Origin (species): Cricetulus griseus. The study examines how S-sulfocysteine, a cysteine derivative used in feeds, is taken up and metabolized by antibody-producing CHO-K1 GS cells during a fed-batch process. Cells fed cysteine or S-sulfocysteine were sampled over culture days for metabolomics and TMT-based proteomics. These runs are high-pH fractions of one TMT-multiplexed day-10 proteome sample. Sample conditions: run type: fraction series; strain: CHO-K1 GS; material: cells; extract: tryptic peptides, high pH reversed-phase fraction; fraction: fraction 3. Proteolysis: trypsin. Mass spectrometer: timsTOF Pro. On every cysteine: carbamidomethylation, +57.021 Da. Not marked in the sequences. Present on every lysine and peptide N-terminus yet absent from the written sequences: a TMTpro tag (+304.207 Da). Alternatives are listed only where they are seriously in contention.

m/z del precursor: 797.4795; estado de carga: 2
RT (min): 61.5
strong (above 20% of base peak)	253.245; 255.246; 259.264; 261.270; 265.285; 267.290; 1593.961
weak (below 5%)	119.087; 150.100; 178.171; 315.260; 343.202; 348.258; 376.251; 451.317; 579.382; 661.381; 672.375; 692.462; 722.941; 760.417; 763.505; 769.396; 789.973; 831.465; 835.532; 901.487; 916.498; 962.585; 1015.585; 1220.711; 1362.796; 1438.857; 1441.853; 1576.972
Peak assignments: y1 +K 451.317 | y2 +Q 579.382 | y3 +L 692.462 | y4 +A 763.505 | y6 +QA 962.585 | b1 +A 376.251 | b4 +QQQ 760.417 | b5 +A 831.465 | b7 +AL 1015.585 | a1 348.258 | p 1593.961
Leading candidate: AQQQAALQK (fairly confident)
Modifications: only the fixed ones
Calculated mass: 1592.9495 Da
Precursor error: -3.2 ppm
Bond coverage: 7 of 8
Observed mass: 1592.944 Da
Termini: one end was not made by the enzyme
Order taken from the database: none